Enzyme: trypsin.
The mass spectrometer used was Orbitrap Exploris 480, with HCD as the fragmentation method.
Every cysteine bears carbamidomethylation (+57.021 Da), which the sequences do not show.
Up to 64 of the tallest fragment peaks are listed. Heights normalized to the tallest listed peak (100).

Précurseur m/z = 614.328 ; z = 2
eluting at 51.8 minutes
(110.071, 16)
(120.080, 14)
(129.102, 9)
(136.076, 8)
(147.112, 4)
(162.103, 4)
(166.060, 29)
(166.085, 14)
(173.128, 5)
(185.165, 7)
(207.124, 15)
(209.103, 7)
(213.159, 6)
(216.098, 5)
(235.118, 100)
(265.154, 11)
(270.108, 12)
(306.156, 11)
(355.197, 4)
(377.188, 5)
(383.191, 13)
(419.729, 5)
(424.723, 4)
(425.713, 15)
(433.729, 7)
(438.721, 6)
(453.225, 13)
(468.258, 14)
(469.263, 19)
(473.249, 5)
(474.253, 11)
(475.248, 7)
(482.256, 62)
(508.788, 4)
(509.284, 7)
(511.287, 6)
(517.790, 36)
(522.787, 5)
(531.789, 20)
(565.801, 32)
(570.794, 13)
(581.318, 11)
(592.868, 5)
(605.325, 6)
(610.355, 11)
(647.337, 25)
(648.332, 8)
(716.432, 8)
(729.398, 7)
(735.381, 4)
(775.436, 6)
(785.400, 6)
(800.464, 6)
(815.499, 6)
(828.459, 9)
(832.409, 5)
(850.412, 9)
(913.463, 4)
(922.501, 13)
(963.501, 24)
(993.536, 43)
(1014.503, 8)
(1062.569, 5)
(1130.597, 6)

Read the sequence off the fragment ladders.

Neutral mass 1226.641 Da (precursor m/z 614.328, 2+).

The y ions, taken from the C-terminus, build up from water plus a proton (19.018):
y1 166.085: +147.067 = F
y2 265.154: +99.069 = V
y(n) 647.337: +382.183 = a stretch of undetermined residues
y(n) 775.436: +128.099 = K
y(n) 922.501: +147.065 = F
y(n) 993.536: +71.035 = A
y(n) 1130.597: +137.061 = H
Beyond the last y ion, up to the whole peptide (MH+): 97.05 = P

b ladder from the N-terminus, baseline proton = 1.007:
b2 235.118: +234.111 = a mass that would fit A + Y, or F + S, or H + P
b3 306.156: +71.038 = A
b4 453.225: +147.069 = F
b5 581.318: +128.093 = K
b(n) 850.412: +269.094 = a stretch of undetermined residues
b(n) 963.501: +113.089 = L/I
b(n) 1062.569: +99.068 = V
Going from the last b ion to the whole peptide (MH+ minus water): 147.07 = F

These singly charged ions give only part of the sequence: PHAFK(269.094 Da)LVF. L stands for leucine or isoleucine, which have the same mass.

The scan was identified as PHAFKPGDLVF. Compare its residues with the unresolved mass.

269.094 = PGD (calculated 269.101)
Its calculated mass is 1226.645 Da, and the precursor gives 1226.641.

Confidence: high, 99%
Assigned peaks: {"immonium H": 110.071, "immonium F": 120.080, "y1": 166.085, "internal LV-CO": 185.165, "a2": 207.124, "internal HA": 209.103, "internal LV": 213.159, "b2": 235.118, "y2": 265.154, "internal PGD": 270.108, "b3": 306.156, "internal PGDL": 383.191, "b8++": 425.713, "b4": 453.225, "b9-H2O++": 473.249, "y4-H2O": 475.248, "b9++": 482.256, "b10-H2O++": 522.787, "b10++": 531.789, "y10++": 565.801, "b5": 581.318, "parent-H2O++": 605.325, "y6": 647.337, "y7": 775.436, "b8-H2O": 832.409, "b8": 850.412, "y8": 922.501, "b9": 963.501, "y9": 993.536, "b10": 1062.569, "y10": 1130.597}